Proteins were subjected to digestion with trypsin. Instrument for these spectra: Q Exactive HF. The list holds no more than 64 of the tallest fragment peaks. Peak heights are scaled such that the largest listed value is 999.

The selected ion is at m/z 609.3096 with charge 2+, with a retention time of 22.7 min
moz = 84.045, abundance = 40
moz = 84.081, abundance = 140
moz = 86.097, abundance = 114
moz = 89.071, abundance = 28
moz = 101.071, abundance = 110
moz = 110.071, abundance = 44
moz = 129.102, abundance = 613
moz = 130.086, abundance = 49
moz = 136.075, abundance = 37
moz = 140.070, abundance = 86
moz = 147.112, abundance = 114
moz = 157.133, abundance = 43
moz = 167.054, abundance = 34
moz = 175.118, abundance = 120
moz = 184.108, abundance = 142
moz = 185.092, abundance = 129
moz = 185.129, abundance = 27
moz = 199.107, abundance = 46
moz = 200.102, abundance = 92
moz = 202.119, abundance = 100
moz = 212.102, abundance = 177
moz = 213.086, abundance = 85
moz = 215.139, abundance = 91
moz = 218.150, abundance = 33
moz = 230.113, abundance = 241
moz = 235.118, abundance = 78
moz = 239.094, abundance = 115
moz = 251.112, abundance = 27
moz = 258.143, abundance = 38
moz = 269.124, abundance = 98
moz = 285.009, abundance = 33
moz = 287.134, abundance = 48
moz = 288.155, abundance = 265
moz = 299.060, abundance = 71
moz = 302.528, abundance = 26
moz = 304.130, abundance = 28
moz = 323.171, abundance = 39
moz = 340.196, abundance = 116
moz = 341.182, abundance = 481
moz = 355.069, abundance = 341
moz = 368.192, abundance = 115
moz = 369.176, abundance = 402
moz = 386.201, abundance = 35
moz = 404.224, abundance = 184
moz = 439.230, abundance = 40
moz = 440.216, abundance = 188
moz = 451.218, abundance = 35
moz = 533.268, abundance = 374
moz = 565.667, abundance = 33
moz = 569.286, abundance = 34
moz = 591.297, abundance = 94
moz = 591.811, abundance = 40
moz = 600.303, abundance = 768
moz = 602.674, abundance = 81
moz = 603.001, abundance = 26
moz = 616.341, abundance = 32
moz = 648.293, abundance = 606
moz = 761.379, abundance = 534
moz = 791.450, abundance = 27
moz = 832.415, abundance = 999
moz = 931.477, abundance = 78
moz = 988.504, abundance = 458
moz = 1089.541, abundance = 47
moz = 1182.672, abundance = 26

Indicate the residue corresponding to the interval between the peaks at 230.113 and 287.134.
Between the peaks lies a gap of 57.021, matching glycine (G), for which the residue mass is 57.021.

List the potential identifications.
QTGVAIDEGTAR - 99%

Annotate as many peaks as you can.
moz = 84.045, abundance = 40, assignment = Imm-E-H2O
moz = 84.081, abundance = 140, assignment = n/a
moz = 86.097, abundance = 114, assignment = Imm-L/I
moz = 89.071, abundance = 28, assignment = n/a
moz = 101.071, abundance = 110, assignment = a1
moz = 110.071, abundance = 44, assignment = n/a
moz = 129.102, abundance = 613, assignment = n/a
moz = 130.086, abundance = 49, assignment = n/a
moz = 136.075, abundance = 37, assignment = n/a
moz = 140.070, abundance = 86, assignment = n/a
moz = 147.112, abundance = 114, assignment = n/a
moz = 157.133, abundance = 43, assignment = AI-CO internal
moz = 167.054, abundance = 34, assignment = n/a
moz = 175.118, abundance = 120, assignment = y1
moz = 184.108, abundance = 142, assignment = n/a
moz = 185.092, abundance = 129, assignment = n/a
moz = 185.129, abundance = 27, assignment = AI internal
moz = 199.107, abundance = 46, assignment = n/a
moz = 200.102, abundance = 92, assignment = n/a
moz = 202.119, abundance = 100, assignment = a2
moz = 212.102, abundance = 177, assignment = b2-H2O
moz = 213.086, abundance = 85, assignment = b2-NH3
moz = 215.139, abundance = 91, assignment = n/a
moz = 218.150, abundance = 33, assignment = n/a
moz = 230.113, abundance = 241, assignment = b2
moz = 235.118, abundance = 78, assignment = n/a
moz = 239.094, abundance = 115, assignment = n/a
moz = 251.112, abundance = 27, assignment = n/a
moz = 258.143, abundance = 38, assignment = TGV internal
moz = 269.124, abundance = 98, assignment = b3-H2O
moz = 285.009, abundance = 33, assignment = n/a
moz = 287.134, abundance = 48, assignment = b3
moz = 288.155, abundance = 265, assignment = n/a
moz = 299.060, abundance = 71, assignment = n/a
moz = 302.528, abundance = 26, assignment = n/a
moz = 304.130, abundance = 28, assignment = n/a
moz = 323.171, abundance = 39, assignment = n/a
moz = 340.196, abundance = 116, assignment = n/a
moz = 341.182, abundance = 481, assignment = n/a
moz = 355.069, abundance = 341, assignment = n/a
moz = 368.192, abundance = 115, assignment = b4-H2O
moz = 369.176, abundance = 402, assignment = b4-NH3
moz = 386.201, abundance = 35, assignment = b4
moz = 404.224, abundance = 184, assignment = y4
moz = 439.230, abundance = 40, assignment = b5-H2O
moz = 440.216, abundance = 188, assignment = b5-NH3
moz = 451.218, abundance = 35, assignment = n/a
moz = 533.268, abundance = 374, assignment = y5
moz = 565.667, abundance = 33, assignment = n/a
moz = 569.286, abundance = 34, assignment = n/a
moz = 591.297, abundance = 94, assignment = n/a
moz = 591.811, abundance = 40, assignment = n/a
moz = 600.303, abundance = 768, assignment = p-H2O 2+
moz = 602.674, abundance = 81, assignment = n/a
moz = 603.001, abundance = 26, assignment = n/a
moz = 616.341, abundance = 32, assignment = n/a
moz = 648.293, abundance = 606, assignment = y6
moz = 761.379, abundance = 534, assignment = y7
moz = 791.450, abundance = 27, assignment = n/a
moz = 832.415, abundance = 999, assignment = y8
moz = 931.477, abundance = 78, assignment = y9
moz = 988.504, abundance = 458, assignment = y10
moz = 1089.541, abundance = 47, assignment = y11
moz = 1182.672, abundance = 26, assignment = n/a

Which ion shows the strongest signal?
m/z 832.415 = y8; the last 8 residues (AIDEGTAR), charge 1+.